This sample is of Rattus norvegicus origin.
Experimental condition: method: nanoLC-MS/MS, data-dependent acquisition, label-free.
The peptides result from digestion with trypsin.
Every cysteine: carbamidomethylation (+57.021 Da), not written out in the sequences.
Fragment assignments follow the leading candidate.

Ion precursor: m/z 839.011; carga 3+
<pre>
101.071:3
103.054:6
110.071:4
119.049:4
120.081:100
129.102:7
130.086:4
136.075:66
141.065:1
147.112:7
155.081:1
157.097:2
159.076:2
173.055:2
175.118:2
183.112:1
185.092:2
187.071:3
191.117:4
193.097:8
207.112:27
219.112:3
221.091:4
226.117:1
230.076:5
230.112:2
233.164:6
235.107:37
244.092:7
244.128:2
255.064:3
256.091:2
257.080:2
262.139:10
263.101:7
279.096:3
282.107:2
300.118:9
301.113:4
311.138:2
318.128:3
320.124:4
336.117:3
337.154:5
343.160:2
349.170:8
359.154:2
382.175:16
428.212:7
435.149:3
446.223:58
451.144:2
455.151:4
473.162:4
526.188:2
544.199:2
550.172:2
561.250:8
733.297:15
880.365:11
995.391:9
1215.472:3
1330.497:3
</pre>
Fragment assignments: 147.112 [y1 +K]; 262.139 [y2 +D]; 349.170 [y3 +S]; 446.223 [y4 +P]; 561.250 [y5 +D]; 733.297 [y7 +GD]; 880.365 [y8 +F]; 995.391 [y9 +D]; 1215.472 [y11 +GY]; 1330.497 [y12 +D]; 235.107 [b2 +AY]; 382.175 [b3 +F]; 129.102 [y1-H2O]; 130.086 [y1-NH3]; 244.128 [y2-H2O]; 428.212 [y4-H2O]; 207.112 [a2]; 157.097 [internal PS-CO]; 159.076 [internal DA-CO]; 173.055 [internal GD]; 185.092 [internal PS]; 187.071 [internal DA]; 191.117 [internal AF-CO]; 193.097 [internal GY-CO]; 219.112 [internal AF]; 221.091 [internal GY]; 230.076 [internal GGD]; 244.092 [internal GDA]; 263.101 [internal FD]; 279.096 [internal YD]; 282.107 [internal DPS-H2O]; 300.118 [internal DPS]; 301.113 [internal GGDA]; 311.138 [internal YF]; 320.124 [internal FDG]; 336.117 [internal DGY]; 343.160 [internal IGGD]; 435.149 [internal DFGD]; 451.144 [internal DGYD]; 120.081 [imm. F]; 136.075 [imm. Y]
Candidate: AYFIGGDAGDAFDGYDFGDDPSDK
ID confidence: 0.99
PTMs: none
Chemical formula: C112H147N25O42
Monoisotopic mass: 2514.0135 Da
Share of listed intensity explained: 88%
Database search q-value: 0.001
From protein: Fibrinogen gamma chain (Fgg, P02680)
Residues: 305-328
Measured neutral mass: 2514.011 Da
Peptide ends: one end was not made by the enzyme